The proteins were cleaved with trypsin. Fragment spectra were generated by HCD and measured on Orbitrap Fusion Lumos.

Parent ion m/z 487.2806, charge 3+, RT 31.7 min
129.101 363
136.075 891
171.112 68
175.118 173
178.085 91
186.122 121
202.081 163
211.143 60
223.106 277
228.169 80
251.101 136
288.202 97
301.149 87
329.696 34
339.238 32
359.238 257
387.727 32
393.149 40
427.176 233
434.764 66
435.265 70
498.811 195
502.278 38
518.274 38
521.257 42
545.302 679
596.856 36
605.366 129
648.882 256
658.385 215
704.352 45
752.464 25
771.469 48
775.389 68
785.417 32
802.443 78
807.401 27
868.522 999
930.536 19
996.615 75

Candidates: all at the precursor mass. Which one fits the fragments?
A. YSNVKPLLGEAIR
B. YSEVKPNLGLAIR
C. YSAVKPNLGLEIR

Answer: A
In terms of matched b and y ions, the counts are 15 for A, 7 for B and 5 for C.

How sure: 0.99
Fragment matches: 136.075 = imm Y, 171.112 = internal-LG, 175.118 = y1, 202.081 = internal-SN, 211.143 = internal-PL, 223.106 = a2, 228.169 = internal-VK, 251.101 = b2, 288.202 = y2, 301.149 = internal-SNV, 329.696 = y6^2, 339.238 = internal-KPL, 359.238 = y3, 434.764 = y8^2, 435.265 = y8^2+i, 498.811 = y9^2, 545.302 = y5, 596.856 = y11-NH3^2, 605.366 = y11^2, 648.882 = y12^2, 658.385 = y6, 771.469 = y7, 785.417 = b7-NH3, 802.443 = b7, 868.522 = y8, 996.615 = y9